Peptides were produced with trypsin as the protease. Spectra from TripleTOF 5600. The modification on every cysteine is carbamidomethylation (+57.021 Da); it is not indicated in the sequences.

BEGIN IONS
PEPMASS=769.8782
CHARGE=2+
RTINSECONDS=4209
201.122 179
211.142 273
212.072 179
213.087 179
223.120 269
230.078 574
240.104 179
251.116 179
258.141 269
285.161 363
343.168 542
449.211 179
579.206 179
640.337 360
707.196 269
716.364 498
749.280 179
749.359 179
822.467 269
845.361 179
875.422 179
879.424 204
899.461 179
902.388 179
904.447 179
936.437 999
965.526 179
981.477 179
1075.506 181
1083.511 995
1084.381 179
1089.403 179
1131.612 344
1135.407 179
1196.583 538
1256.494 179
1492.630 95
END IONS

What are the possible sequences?
DNILFGYPLEDSR - 0.99

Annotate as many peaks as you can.
y6+ = 716.364, y7+ = 879.424, y8+ = 936.437, y9+ = 1083.511, y10+ = 1196.583, b2+ = 230.078

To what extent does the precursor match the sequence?
The calculated m/z equals 769.8779; accordingly, the error equals +0.4 ppm.

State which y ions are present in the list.
y6, y7, y8, y9 and y10.

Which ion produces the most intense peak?
Ion: y8+. m/z: 936.437. Corresponds to the last 8 residues (GYPLEDSR), charge 1+.